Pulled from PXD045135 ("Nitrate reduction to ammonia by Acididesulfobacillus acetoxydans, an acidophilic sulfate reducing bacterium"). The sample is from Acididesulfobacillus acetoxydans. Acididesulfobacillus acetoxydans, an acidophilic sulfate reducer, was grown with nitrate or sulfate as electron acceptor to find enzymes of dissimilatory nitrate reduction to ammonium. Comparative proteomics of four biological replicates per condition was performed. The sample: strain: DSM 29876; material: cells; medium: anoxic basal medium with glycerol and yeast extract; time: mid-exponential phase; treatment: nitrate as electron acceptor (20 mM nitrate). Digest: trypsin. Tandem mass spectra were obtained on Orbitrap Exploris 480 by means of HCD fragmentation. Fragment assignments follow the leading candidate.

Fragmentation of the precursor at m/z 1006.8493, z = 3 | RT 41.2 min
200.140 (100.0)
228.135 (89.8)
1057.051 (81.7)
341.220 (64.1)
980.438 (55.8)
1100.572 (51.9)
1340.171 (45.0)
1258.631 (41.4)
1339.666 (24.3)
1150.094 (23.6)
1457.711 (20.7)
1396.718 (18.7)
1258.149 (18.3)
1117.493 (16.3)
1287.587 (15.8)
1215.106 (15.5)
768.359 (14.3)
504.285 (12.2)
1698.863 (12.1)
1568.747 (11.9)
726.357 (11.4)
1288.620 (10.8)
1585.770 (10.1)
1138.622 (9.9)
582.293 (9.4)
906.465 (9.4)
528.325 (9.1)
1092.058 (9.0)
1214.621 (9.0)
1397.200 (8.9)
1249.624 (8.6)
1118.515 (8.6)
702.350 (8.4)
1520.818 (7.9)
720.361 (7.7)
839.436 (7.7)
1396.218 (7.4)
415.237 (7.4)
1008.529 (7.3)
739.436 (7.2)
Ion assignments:
* 582.293 = y6
* 768.359 = y8
* 980.438 = y10
* 1117.493 = y11
* 1457.711 = y15
* 1585.770 = y16
* 1698.863 = y17
* 1008.529 = y20(2+)
* 1057.051 = y21(2+)
* 1100.572 = y22(2+)
* 1150.094 = y23(2+)
* 1214.621 = y24(2+)
* 1258.149 = y25(2+)
* 1339.666 = y26(2+)
* 1396.218 = y27(2+)
* 228.135 = b2
* 341.220 = b3
* 504.285 = b4
* 720.361 = b6
* 906.465 = b8
* 1568.747 = y16-17
* 1092.058 = y22-17(2+)
* 1249.624 = y25-17(2+)
* 702.350 = b6-18
* 200.140 = a2
* 415.237 = int. PGFL
* 528.325 = int. PGFLI
* 1340.171 = y26(2+) iso1
* 1396.718 = y27(2+) iso1
Best match: NIIYSEVSPGFLIQGLGLHPDGESGYAGK (very high)
PTMs: none; Formula: C137H208N34O43; Backbone bonds with an ion: 15 of 28; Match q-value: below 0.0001; Stretches of unproven order: N1-I2, G10-L12, G15-L18, P20-D21, G22-E23, S24-K29